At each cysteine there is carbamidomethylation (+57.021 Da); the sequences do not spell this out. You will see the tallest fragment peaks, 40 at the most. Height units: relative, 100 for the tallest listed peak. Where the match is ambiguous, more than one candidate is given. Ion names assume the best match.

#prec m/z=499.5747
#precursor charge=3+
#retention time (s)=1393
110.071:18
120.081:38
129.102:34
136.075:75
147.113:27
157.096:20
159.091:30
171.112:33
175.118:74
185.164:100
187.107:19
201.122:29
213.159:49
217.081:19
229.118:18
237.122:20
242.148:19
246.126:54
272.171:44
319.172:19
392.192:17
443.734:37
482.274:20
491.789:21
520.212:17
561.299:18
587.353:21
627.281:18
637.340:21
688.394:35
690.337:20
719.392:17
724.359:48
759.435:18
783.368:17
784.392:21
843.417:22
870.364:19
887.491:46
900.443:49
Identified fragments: y1 (175.118) | y5 (627.281) | y7 (870.364) | b2 (213.159) | y8-NH3 2+ (520.212) | b6-NH3 (724.359) | a2 (185.164) | immonium H (110.071) | immonium W (159.091)
Sequences that fit:
- VLVEWNEGEHER, probability 0.90
Chemical formula: C65H97N19O22; Matched intensity: 30%; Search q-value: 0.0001; Precursor neutral mass: 1495.702 Da

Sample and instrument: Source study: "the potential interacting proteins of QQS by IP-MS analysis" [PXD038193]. Sample organism: Arabidopsis thaliana. Recorded for this sample: material: anthers; time: flower stage 12-15; genotype: QQS overexpression (35S:QQS-Flag); extract: anti-FLAG immunoprecipitation. The digesting enzyme was trypsin. Spectra were recorded on LTQ using HCD fragmentation.